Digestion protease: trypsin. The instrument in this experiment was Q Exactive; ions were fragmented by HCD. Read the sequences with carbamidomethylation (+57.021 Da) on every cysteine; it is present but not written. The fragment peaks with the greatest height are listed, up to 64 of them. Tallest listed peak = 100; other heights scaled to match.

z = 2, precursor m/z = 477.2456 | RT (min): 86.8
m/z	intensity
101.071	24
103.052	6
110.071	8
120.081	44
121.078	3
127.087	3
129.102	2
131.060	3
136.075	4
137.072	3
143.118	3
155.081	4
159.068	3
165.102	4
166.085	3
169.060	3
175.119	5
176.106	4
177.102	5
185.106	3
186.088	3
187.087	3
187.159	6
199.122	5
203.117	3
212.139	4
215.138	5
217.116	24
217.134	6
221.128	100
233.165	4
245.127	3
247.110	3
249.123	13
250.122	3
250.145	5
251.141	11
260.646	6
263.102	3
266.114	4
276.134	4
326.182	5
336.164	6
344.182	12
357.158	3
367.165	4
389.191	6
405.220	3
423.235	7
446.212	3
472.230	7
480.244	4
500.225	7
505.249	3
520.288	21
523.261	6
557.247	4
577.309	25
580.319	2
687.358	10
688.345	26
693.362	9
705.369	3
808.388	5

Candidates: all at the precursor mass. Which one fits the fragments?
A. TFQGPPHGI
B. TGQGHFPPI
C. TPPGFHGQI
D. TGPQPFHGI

A, i.e. TFQGPPHGI.

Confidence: 0.99
Annotated peaks:
ion	m/z
immonium Q	101.071
immonium H	110.071
immonium F	120.081
internal-GP-CO	127.087
internal-GP	155.081
internal-QG	186.088
a2	221.128
b2	249.123
y5(2+)	260.646
internal-FQ	276.134
y3	326.182
internal-GPPH	389.191
y4	423.235
y5	520.288
y6	577.309
y7-NH3	688.345
y7	705.369